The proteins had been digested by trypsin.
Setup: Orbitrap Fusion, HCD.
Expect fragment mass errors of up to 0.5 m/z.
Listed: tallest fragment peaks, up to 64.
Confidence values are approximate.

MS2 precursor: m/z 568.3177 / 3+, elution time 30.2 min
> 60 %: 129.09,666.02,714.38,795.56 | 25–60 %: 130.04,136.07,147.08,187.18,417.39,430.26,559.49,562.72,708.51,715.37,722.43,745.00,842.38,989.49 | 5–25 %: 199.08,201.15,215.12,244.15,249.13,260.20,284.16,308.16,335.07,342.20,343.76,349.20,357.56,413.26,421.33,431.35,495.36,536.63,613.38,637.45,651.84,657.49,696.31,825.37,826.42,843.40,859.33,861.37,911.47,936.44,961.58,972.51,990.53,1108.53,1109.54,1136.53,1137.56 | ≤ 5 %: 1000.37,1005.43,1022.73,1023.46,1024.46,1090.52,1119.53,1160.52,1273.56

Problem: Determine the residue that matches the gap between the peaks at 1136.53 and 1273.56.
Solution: The gap amounts to 137.03; the matching residue is histidine (H) at residue mass 137.06.

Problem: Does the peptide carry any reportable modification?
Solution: No modification to report.

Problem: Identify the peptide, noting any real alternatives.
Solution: {"LTNRQTFQFHGILK": "99%"}

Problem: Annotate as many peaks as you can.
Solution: y1-H2O at 129.09, y1 at 147.08, a2 or y3++ at 187.18, b2 at 215.12, y2 at 260.20, y5++ at 284.16, y4 at 430.26, y8++ or b8++ at 495.36, b5 at 613.38, b10++ at 637.45, b11++ at 666.02, b6-H2O or y6-H2O at 696.31, y6 or b6 at 714.38, b12++ at 722.43, y12++ at 745.00, y13++ at 795.56, y7 at 842.38, y7 13C at 843.40, b7 at 861.37, y8 or b8 at 989.49, y9 at 1090.52, b9-NH3 at 1119.53, b9 at 1136.53, b9 13C at 1137.56, b10 at 1273.56

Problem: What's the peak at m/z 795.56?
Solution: The peak at m/z 795.56 is the ion y13++, which here means the last 13 residues (TNRQTFQFHGILK), charge 2+.

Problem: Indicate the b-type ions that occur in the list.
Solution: b2, b5, b7, b9, b10, b11 and b12.

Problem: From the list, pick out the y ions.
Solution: y1, y2, y4, y5, y7, y9, y12 and y13.

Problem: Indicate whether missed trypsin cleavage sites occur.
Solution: 1 (after R4).